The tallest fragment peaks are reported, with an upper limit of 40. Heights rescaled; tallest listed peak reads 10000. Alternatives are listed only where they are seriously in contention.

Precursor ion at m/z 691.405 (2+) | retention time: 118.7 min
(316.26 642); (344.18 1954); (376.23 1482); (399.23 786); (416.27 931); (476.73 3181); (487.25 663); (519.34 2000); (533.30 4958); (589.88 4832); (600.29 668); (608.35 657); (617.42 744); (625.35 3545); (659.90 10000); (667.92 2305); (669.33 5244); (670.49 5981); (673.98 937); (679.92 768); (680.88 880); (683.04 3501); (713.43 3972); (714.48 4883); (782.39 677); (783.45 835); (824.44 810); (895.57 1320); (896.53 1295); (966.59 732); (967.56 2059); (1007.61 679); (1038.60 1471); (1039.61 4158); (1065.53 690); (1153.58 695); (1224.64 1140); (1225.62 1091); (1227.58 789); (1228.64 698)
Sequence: [TMT6plex]-NPLDLIAPGSR (0.99)
Theoretical neutral mass: 1380.7928 Da
Backbone bonds with an ion: 5 of 10
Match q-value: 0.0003
Order not fixed by the main ion series: P2-D4, P8-R11
Labelled peaks:
  316.26 a1
  344.18 b1
  399.23 y4-NH3
  416.27 y4
  487.25 y5
  600.29 y6
  669.33 b4
  713.43 y7
  782.39 b5
  895.57 b6
  966.59 b7
  1038.60 y10

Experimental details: The biological source of the sample is Homo sapiens. Sample conditions: run type: fraction series; strain: Jurkat; material: cells; health: T-cell acute lymphoblastic leukemia cell line; time: 4 hours; tmt channels: vehicle (DMSO) x3, ALV1 1 µM, ALV2 1 µM; fraction: 3. Digestion protease: trypsin. Precursors were fragmented using CID; instrument: Orbitrap Fusion Lumos. Fragment tolerance: 0.5 m/z.